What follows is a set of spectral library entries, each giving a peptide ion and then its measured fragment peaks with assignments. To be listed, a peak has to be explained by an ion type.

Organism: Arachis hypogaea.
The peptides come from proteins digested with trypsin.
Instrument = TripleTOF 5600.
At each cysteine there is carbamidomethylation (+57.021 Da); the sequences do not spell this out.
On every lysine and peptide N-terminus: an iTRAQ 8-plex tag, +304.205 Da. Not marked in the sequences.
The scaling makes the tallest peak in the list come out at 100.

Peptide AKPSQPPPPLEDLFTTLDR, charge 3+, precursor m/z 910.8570
1120.691 100 <b(5)> / 865.489 50 <y(7)> / 1610.845 49 <y(14)> / 376.251 42 <b(1)> / 808.554 38 <b(2)> / 1319.706 35 <y(11)> / 1513.766 30 <y(13)> / 708.864 22 <y(12)++> / 551.839 21 <b(5)-H2O++> / 1416.714 20 <y(12)> /
496.825 19 <b(4)++> / 649.320 18 <internal PPPLED> / 1109.541 15 <y(9)> / 609.377 15 <b(6)++>
Assignment confidence: 0.99

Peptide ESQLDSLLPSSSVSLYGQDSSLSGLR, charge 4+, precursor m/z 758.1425
1182.569 100 <y(11)> / 719.397 87 <y(7)> / 136.077 83 <imm(Y)> / 1019.506 79 <y(10)> / 1077.568 75 <b(7)> / 649.356 65 <b(3)> / 1382.715 65 <y(13)> / 1839.924 56 <y(18)> / 964.485 47 <b(6)> / 946.478 43 <b(6)-H2O> /
1059.545 40 <b(7)-H2O> / 947.447 36 <b(6)-NH3> / 1049.577 35 <a(7)> / 762.431 33 <b(4)> / 175.120 33 <y(1)> / 632.329 28 <b(3)-NH3> / 434.250 26 <b(1)> / 521.290 25 <b(2)> / 877.446 25 <b(5)>
Assignment confidence: 0.99